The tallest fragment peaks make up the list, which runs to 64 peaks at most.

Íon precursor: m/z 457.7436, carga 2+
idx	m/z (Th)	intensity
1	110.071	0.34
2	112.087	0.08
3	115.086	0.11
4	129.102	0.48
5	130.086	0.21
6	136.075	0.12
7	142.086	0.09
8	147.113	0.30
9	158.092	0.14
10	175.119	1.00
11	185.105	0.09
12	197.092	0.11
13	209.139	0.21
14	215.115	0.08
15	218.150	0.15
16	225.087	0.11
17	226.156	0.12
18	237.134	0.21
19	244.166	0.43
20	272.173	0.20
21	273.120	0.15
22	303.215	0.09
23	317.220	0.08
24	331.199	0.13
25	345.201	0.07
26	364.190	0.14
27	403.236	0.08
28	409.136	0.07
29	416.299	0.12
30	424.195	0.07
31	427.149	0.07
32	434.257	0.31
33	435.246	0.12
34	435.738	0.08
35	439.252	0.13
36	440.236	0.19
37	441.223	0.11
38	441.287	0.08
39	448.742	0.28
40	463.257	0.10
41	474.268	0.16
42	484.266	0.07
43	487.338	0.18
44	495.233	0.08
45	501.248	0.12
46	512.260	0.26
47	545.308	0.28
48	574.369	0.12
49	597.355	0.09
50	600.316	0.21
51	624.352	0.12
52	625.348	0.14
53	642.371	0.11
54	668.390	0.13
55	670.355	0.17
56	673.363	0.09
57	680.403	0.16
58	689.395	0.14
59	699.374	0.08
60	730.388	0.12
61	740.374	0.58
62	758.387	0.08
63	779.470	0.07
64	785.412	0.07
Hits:
- (fo)-RGQAALDR, probability 85%
- other, probability 15%
Chemical formula: C36H63N15O13
Precursor error: -0.4 ppm
Precursor neutral mass: 913.473 Da
Residues the ladder does not order: none
Assigned peaks:
| m/z | ion |
|---|---|
| 175.119 | y1+ |
| 740.374 | b7+ |
| 545.308 | y5+ |
| 448.742 | p-H2O++ |
| 512.260 | b5+ |
| 474.268 | y4+ |
| 273.120 | y2-NH3+ |
| 158.092 | y1-NH3+ |
| 625.348 | b6+ |
| 730.388 | y7+ |
| 441.223 | b4+ |
| 673.363 | y6+ |
| 185.105 | b1+ |
| 597.355 | a6+ |
| 495.233 | b5-NH3+ |
| 112.087 | immonium R-NH3 |
| 403.236 | y3+ |
| 424.195 | b4-NH3+ |
| 484.266 | a5+ |

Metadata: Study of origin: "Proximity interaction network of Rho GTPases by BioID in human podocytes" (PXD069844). The sample comes from Homo sapiens. Recorded for this sample: material: immortalized podocytes, streptavidin pulldown; treatment: BioID bait Cdc42; genotype: wild type. Protease used: trypsin. Mass spectrometer: Orbitrap Fusion.